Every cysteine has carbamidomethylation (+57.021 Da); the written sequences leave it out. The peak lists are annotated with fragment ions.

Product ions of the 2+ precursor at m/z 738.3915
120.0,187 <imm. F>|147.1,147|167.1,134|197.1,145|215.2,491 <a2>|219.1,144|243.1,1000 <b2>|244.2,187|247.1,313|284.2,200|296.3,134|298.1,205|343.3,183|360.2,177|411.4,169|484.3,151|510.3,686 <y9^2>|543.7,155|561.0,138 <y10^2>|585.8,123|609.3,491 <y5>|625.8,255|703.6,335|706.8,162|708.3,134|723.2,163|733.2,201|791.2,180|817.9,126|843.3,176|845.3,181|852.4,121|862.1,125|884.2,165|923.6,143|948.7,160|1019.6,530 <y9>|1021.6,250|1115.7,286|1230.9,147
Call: LEITPAEIDAFTR
Match confidence: 90%
Modifications: none
Calculated mass: 1474.7668 Da
Mass error: +1.1 ppm
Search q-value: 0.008
Protein's organism: Methylorubrum extorquens
Neutral mass: 1474.768 Da
Order taken from the database: L1-E2, P5-I8, D9-R13

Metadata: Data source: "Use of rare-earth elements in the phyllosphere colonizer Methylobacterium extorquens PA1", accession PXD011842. Sample from Methylorubrum extorquens PA1. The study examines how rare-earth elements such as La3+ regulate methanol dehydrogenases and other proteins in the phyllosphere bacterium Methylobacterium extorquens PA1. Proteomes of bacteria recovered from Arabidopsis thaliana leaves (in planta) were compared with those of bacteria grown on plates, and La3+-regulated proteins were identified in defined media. Sample details: strain: PA1; material: bacterial cells. Proteins were subjected to digestion with trypsin. The instrument in this experiment was Orbitrap Fusion; ions were fragmented by HCD. Expect fragment mass errors of up to 0.5 m/z.